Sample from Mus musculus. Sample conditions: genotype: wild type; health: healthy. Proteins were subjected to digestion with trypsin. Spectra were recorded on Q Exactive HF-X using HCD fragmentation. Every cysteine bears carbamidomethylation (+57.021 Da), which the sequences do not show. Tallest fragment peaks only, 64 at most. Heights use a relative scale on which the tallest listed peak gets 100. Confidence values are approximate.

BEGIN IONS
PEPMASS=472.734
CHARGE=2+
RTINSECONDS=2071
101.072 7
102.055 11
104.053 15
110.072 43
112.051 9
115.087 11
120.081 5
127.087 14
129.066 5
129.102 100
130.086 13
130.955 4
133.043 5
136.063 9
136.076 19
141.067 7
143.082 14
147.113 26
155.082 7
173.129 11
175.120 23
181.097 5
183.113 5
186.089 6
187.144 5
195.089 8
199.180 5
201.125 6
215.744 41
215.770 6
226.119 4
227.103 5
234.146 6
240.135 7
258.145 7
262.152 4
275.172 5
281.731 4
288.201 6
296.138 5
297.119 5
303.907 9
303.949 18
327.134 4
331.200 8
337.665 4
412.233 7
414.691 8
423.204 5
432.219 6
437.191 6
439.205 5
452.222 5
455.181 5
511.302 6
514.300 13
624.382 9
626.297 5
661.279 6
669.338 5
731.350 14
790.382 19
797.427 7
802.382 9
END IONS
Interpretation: AAAGCPELR
Estimated confidence: 90%
PTMs: only the fixed ones; Calculated monoisotopic mass: 943.4546 Da; Matched intensity: 16%; Cleavages seen: 6 of 8; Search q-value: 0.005; Protein match: F-box/LRR-repeat protein 8 (Fbxl8, Q8CIG9); Residues: 157-165
Ion assignments:
E immonium 102.06
a2 115.09
C(cam) immonium 133.04
b2 143.08
y1 175.12
y2 288.20
y5^2+ 337.67
y4 514.30
y6 731.35
y7 802.38